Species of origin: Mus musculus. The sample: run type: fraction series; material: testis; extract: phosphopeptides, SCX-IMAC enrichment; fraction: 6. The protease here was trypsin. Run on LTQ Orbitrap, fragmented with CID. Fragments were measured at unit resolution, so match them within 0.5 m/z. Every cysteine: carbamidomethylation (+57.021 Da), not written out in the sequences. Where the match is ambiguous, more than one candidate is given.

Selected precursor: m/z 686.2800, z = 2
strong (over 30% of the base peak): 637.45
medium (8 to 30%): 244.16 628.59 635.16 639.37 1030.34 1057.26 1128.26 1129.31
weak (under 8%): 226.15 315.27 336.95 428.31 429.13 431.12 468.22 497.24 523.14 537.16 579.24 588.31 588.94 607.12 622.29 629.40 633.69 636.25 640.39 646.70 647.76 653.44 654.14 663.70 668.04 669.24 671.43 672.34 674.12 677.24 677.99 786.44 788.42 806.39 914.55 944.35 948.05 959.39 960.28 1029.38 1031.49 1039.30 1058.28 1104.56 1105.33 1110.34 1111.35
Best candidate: (pyro)-QRS(ph)MS(ph)PNLAPK
P(correct): 0.99
Not ruled out: none
Modifications: cyclisation to pyroglutamate on the N-terminus, phosphorylation on S3 and phosphorylation on S5; Chemical formula: C51H88N16O22P2S; Monoisotopic mass: 1370.5455 Da; Error: -0.0 ppm; Matched intensity: 74%; Cleavages seen: 5 of 10; Protein's organism: Mus musculus; Residues whose order the peaks leave open: Q1-M4, P6-N7, P10-K11
Explained peaks: 244.16 (y2) | 315.27 (y3) | 428.31 (y4) | 468.22 (b4-H3PO4) | 635.16 (b5-H3PO4) | 636.25 (b5-H3PO4 13C) | 637.45 (parent-H3PO4^2+) | 639.37 (y6) | 640.39 (y6 13C) | 806.39 (y7) | 959.39 (b8-H3PO4) | 960.28 (b8-H3PO4 13C) | 1030.34 (b9-H3PO4) | 1031.49 (b9-H3PO4 13C) | 1057.26 (b8) | 1058.28 (b8 13C) | 1110.34 (b9-H2O) | 1128.26 (b9) | 1129.31 (b9 13C)